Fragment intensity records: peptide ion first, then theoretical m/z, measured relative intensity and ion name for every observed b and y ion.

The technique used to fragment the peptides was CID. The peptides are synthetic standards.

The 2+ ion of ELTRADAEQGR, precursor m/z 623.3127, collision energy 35
232.1404 11 y_2
360.1990 373 y_3
443.7169 22 b_8++
451.7256 33 y_8++
489.2416 77 y_4
500.2827 88 b_4
502.2494 66 y_9++
507.7462 22 b_9++
536.2569 88 b_10++
558.7914 604 y_10++
560.2787 999 y_5
571.3198 55 b_5
675.3057 176 y_6
686.3468 911 b_6
746.3428 285 y_7
757.3839 110 b_7
886.4265 395 b_8
1014.4850 66 b_9
1071.5065 88 b_10

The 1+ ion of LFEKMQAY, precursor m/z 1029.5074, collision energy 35
390.2024 50 b_3
512.2173 20 y_4
518.2973 110 b_4
640.3123 100 y_5
649.3378 260 b_5
769.3549 100 y_6
777.3964 400 b_6
848.4335 999 b_7
916.4233 20 y_7

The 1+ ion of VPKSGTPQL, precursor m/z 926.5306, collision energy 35
325.2234 60 b_3
357.2133 150 y_3
412.2554 30 b_4
458.2609 30 y_4
469.2769 30 b_5
570.3246 999 b_6
602.3144 70 y_6
667.3774 30 b_7
730.4094 639 y_7
795.4359 220 b_8
827.4622 210 y_8

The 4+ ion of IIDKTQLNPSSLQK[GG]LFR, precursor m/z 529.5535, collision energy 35
227.1754 50 b_2
322.1874 30 y_2
339.2083 10 y_4++
397.2278 30 y_9+++
435.2714 30 y_3
463.7689 20 b_8++
592.0038 30 y_14+++
595.3380 180 y_9++
630.3462 999 y_15+++
647.6983 10 b_16+++
652.3595 20 y_10++
668.0408 280 y_16+++
677.4093 20 y_4
699.4036 10 b_6
805.4679 10 y_5
812.4876 10 b_7
823.4547 10 y_13++

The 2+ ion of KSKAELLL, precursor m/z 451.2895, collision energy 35
132.1019 37 y_1
216.1343 25 b_2
245.1860 111 y_2
329.2001 49 b_6++
344.2292 25 b_3
358.2700 12 y_3
385.7422 999 b_7++
415.2664 37 b_4
544.3090 148 b_5
657.3930 271 b_6
686.4447 25 y_6
770.4771 247 b_7
773.4767 247 y_7

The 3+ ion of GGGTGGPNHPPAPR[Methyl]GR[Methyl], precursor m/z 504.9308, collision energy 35
172.0717 10 b_3
189.1346 20 y_1
246.1561 10 y_2
273.1194 50 b_4
292.6850 20 y_5++
330.1408 20 b_5
341.2114 50 y_6++
387.1623 10 b_6
389.7378 999 y_7++
416.2728 20 y_3
416.6884 10 b_10++
458.2672 160 y_8++
465.2148 20 b_11++
484.2150 230 b_7
500.7334 10 b_12++
513.3256 10 y_4
515.2887 20 y_9++
563.8151 529 y_10++
584.3627 40 y_5
592.3258 509 y_11++
620.8365 729 y_12++
634.3182 10 b_14++
662.8289 30 b_15++
671.3604 100 y_13++
681.4155 20 y_6
699.8711 70 y_14++
735.3169 200 b_9
778.4683 30 y_7

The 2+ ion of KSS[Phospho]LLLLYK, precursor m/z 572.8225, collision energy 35
216.1343 220 b_2
248.6120 20 b_4++
310.1761 939 y_2
325.2178 10 y_5++
361.6960 30 b_6++
383.1326 60 b_3
418.2381 60 b_7++
423.2602 699 y_3
465.2590 60 y_7++
496.2167 50 b_4
499.7697 80 b_8++
508.7750 999 y_8++
536.3442 569 y_4
609.3008 140 b_5
649.4283 460 y_5
722.3848 410 b_6
762.5124 849 y_6
835.4689 749 b_7
929.5107 350 y_7
998.5322 420 b_8
1016.5428 420 y_8